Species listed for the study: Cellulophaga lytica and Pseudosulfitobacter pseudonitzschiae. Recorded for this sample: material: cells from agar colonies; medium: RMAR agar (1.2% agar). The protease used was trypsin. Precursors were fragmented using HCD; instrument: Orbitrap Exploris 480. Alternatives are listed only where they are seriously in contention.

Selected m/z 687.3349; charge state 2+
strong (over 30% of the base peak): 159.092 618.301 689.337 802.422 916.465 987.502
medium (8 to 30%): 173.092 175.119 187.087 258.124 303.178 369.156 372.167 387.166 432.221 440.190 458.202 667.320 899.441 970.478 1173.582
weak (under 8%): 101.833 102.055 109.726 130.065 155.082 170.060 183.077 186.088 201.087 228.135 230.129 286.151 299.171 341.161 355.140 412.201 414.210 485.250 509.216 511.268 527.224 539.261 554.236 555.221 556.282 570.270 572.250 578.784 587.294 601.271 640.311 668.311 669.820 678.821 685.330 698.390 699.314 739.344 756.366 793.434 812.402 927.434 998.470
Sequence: EAWANLAWEQR
Est. probability: 99%
Close rivals: none close
PTMs: none; Formula: C62H88N18O18; Monoisotopic mass: 1372.6524 Da; Precursor mass error: +2.1 ppm; Matched intensity: 90%; Bonds covered: 9 of 10; Measured neutral mass: 1372.655 Da; Residues whose order the peaks leave open: E1-A2
Peak annotations: 175.119 -> y1, 303.178 -> y2, 432.221 -> y3, 618.301 -> y4, 689.337 -> y5, 802.422 -> y6, 916.465 -> y7, 987.502 -> y8, 1173.582 -> y9, 587.294 -> y9++, 201.087 -> b2, 387.166 -> b3, 458.202 -> b4, 572.250 -> b5, 685.330 -> b6, 756.366 -> b7, 286.151 -> y2-NH3, 414.210 -> y3-H2O, 601.271 -> y4-NH3, 899.441 -> y7-NH3, 970.478 -> y8-NH3, 485.250 -> y8-H2O++, 578.784 -> y9-NH3++, 183.077 -> b2-H2O, 369.156 -> b3-H2O, 440.190 -> b4-H2O, 554.236 -> b5-H2O, 555.221 -> b5-NH3, 667.320 -> b6-H2O, 668.311 -> b6-NH3, 739.344 -> b7-NH3, 102.055 -> a1, 173.092 -> a2, 678.821 -> parent-NH3++, 186.088 -> AN internal, 228.135 -> NL internal, 230.129 -> AW-CO internal, 258.124 -> AW internal, 299.171 -> ANL internal, 372.167 -> WAN internal, 159.092 -> Imm-W